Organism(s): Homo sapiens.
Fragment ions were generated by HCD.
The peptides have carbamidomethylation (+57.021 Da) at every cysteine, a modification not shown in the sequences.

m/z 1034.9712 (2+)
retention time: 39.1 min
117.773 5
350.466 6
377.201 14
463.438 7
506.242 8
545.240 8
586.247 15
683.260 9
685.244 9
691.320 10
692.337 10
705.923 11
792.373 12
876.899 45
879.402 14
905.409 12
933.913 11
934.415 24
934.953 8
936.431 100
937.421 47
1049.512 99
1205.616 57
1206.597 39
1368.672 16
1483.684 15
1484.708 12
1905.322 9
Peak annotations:
377.20  y3 +TEK
506.24  y4 +E
691.32  y6 +AN
792.37  y7 +T
879.40  y8 +S
936.43  y9 +G
1049.51  y10 +L
1205.62  y12 +GV
1368.67  y13 +Y
1483.68  y14 +D
876.90  y17++ +PGD
905.41  y18++ +G
933.91  y19++ +G
586.25  b7
683.26  b8-H2O
Likeliest peptide: TTGGPGDDYGVLGSTANETEK 99%
Formula: C85H133N23O37 | Theoretical neutral mass: 2067.9233 Da | Precursor mass error: +2.2 ppm | Share of listed intensity explained: 69% | Bond coverage: 13 of 20 | Protein's organism: Homo sapiens | Measured neutral mass: 2067.928 Da